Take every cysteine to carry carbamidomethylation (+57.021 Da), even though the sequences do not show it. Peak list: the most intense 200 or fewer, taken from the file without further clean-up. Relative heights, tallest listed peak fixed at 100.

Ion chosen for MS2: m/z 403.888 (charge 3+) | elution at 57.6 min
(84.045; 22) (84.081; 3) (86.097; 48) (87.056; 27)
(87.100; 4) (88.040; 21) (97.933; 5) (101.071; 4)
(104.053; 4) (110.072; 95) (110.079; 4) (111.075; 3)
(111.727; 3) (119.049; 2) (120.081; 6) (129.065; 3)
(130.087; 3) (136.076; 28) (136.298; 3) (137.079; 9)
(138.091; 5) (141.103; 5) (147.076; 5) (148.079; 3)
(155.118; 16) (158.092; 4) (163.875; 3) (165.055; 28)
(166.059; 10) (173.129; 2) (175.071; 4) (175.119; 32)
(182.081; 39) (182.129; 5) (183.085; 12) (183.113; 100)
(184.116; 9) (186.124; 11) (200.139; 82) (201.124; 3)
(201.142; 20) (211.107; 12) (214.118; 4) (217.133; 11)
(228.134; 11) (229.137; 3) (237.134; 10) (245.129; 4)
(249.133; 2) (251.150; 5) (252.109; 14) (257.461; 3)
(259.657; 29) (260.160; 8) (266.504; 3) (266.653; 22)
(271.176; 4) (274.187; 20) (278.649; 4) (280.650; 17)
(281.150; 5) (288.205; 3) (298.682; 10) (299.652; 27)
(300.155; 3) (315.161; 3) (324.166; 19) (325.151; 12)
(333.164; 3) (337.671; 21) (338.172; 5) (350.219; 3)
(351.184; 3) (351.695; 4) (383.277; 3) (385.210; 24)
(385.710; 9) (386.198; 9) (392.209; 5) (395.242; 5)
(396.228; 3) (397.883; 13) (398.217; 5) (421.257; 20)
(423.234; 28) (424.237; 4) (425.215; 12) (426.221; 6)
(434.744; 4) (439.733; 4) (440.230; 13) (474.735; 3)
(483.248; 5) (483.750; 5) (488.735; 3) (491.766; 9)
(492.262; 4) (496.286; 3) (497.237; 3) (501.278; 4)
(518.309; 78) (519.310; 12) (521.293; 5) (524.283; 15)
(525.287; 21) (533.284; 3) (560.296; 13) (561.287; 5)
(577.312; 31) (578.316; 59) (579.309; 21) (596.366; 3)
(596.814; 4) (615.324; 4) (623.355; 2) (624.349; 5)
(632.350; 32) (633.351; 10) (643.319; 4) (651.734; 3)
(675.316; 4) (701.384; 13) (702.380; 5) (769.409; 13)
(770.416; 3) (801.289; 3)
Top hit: QVNVHNPFVR
Estimated confidence: near certain, 99%
Other contenders: nothing close
Modified residues: none | Formula: C54H84N18O14 | Calculated monoisotopic mass: 1208.6414 Da | Intensity explained: 52% | Bond coverage: 8 of 9 | Organism: Nematostella vectensis | Peptide ends: one end was not made by the enzyme
Identified fragments: 175.12 (y(1)); 274.19 (y(2)); 421.26 (y(3)); 518.31 (y(4)); 259.66 (y(4)^2); 632.35 (y(5)); 769.41 (y(6)); 385.21 (y(6)^2); 434.74 (y(7)^2); 491.77 (y(8)^2); 228.13 (b(2)); 158.09 (y(1)-NH3); 501.28 (y(4)-NH3); 615.32 (y(5)-NH3); 483.25 (y(8)-NH3^2); 211.11 (b(2)-NH3); 324.17 (b(3)-H2O); 325.15 (b(3)-NH3); 423.23 (b(4)-H2O); 560.30 (b(5)-H2O); 561.29 (b(5)-NH3); 280.65 (b(5)-H2O^2); 675.32 (b(6)-NH3); 337.67 (b(6)-H2O^2); 386.20 (b(7)-H2O^2); 101.07 (a(1)); 200.14 (a(2)); 397.88 (precursor-H2O^3); 186.12 (internal VN-CO); 214.12 (internal VN); 217.13 (internal PF-CO); 237.13 (internal VH); 245.13 (internal PF); 252.11 (internal HN); 84.05 (Q-NH3 immonium); 87.06 (N immonium); 110.07 (H immonium); 120.08 (F immonium); 111.08 (H immonium M+1); 201.14 (a(2) M+1); 229.14 (b(2) M+1); 260.16 (y(4)^2 M+1); 281.15 (b(5)-H2O^2 M+1); 338.17 (b(6)-H2O^2 M+1); 385.71 (y(6)^2 M+1); 398.22 (precursor-H2O^3 M+1); 424.24 (b(4)-H2O M+1); 483.75 (y(8)-NH3^2 M+1); 519.31 (y(4) M+1); 633.35 (y(5) M+1); 770.42 (y(6) M+1)

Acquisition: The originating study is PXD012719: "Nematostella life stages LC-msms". Source species: Nematostella vectensis. Enzyme used for proteolysis: trypsin. The fragmentation method was HCD, and the measurements were made on Q Exactive.